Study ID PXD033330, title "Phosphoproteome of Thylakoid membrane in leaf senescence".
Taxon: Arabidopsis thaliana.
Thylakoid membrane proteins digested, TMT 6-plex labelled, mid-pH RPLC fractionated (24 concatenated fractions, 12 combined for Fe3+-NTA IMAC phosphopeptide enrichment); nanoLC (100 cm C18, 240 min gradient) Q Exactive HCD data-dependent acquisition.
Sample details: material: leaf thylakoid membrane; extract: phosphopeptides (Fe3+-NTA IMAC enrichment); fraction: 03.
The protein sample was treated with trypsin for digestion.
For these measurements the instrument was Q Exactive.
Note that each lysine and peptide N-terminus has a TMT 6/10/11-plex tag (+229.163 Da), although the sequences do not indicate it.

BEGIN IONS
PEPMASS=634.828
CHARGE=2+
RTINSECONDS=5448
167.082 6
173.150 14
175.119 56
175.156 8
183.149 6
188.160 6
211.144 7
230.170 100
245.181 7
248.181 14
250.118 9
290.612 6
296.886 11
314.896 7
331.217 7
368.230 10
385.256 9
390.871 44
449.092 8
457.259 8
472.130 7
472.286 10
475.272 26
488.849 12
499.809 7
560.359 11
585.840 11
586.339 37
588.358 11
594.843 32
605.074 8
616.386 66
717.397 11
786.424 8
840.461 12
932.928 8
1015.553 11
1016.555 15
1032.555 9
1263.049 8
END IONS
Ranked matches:
- TGSLES(+79.97)PLR (0.99)
Modifications: phosphorylation on S6; Molecular formula: C48[13C]4H91N13[15N]O20P; Intensity explained: 42%; Backbone bonds with an ion: 6 of 8
Identified fragments: 175.119: y1; 230.170: tag ion; 331.217: b1; 368.230: y3-NH3; 385.256: y3; 457.259: b3-H2O; 475.272: b3; 560.359: a4; 585.840: p-H3PO4^2+; 588.358: b4; 717.397: b5; 786.424: b6-H3PO4; 840.461: y8-H3PO4